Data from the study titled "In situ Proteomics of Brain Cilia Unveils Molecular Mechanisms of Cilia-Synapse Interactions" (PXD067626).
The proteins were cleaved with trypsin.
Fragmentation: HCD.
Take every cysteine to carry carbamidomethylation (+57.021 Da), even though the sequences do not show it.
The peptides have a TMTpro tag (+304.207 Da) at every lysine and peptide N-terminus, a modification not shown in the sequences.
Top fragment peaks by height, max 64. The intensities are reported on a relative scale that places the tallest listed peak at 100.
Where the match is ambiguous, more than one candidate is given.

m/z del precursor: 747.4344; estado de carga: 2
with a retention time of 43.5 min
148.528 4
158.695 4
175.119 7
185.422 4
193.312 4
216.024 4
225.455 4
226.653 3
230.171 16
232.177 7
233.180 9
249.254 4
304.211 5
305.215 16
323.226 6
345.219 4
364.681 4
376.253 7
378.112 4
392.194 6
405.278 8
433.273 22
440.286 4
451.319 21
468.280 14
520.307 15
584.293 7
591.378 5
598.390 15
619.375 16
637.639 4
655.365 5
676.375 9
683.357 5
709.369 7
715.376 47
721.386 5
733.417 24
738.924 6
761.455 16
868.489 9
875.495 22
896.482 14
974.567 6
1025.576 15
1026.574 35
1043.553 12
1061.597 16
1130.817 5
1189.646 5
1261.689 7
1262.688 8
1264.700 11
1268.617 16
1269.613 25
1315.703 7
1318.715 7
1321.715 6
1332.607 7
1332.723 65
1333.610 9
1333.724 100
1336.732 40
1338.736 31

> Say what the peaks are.
y1 +K at 451.319 | y2 +F at 598.390 | y3 +Y at 761.455 | y4 +N at 875.495 | y5 +V at 974.567 | y6 +S at 1061.597 | b1 +Q at 433.273 | b2 +S at 520.307 | b3 +V at 619.375 | b4 +N at 733.417 | b5 +Y at 896.482 | b6 +F at 1043.553 | a1 at 405.278 | a3 at 591.378 | a5 at 868.489 | parent-NH3++ at 738.924 | intact tag at 305.215

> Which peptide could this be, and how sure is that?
{"QSVNYFK": "99%"}

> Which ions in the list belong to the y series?
y1, y2, y3, y4, y5 and y6.

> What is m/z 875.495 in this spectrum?
The peak at m/z 875.495 is assigned to y4, which represents the last 4 residues (NYFK), charge 1+.

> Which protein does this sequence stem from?
A-kinase anchor protein 13 (Akap13, E9Q394), residues 2069 to 2075 (shared; other genes: 1).